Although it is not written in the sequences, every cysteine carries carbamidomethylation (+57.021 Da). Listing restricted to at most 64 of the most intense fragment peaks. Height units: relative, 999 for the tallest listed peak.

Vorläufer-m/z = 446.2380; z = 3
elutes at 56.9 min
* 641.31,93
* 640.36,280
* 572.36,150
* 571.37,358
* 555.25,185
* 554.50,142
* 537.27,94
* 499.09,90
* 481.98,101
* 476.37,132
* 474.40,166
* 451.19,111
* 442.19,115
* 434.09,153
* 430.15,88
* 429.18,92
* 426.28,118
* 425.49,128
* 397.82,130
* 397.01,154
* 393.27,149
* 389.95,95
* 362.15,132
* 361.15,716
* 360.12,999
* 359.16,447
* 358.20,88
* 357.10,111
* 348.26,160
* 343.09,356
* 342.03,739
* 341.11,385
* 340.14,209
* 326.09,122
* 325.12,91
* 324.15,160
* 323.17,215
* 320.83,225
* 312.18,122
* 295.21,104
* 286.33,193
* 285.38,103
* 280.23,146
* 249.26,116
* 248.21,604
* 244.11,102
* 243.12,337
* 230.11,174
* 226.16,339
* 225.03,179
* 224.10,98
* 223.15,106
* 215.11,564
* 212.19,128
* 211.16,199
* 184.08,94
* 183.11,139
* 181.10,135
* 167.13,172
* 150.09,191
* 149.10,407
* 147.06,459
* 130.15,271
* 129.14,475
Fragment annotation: 147.06: y1 +K | 248.21: y2 +T | 474.40: y4 +IL | 571.37: y5 +P | 286.33: y5^2+ | 243.12: b2 +LE | 357.10: b3 +N | 129.14: y1-H2O | 230.11: y2-H2O | 640.36: y6-H3PO4 | 340.14: b3-NH3 | 215.11: a2 | 572.36: y5 iso1 | 641.31: y6-H3PO4 iso1
Top hit: LENNKS[Phospho]PILTK
Assignment confidence: 99%
Calculated mass: 1335.6799 Da
Share of listed intensity explained: 29%
Bonds covered: 6 of 10
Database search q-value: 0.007
From protein: Protein MUK1 (MUK1, Q02866)
Taxon: Saccharomyces cerevisiae
Neutral mass: 1335.692 Da

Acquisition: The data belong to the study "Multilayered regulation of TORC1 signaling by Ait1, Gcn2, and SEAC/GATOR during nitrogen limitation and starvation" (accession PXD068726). Sample organism: Saccharomyces cerevisiae. Peptides were produced with trypsin as the protease. The data come from Orbitrap Fusion Lumos. The fragment scans are low resolution (about ±0.5 m/z).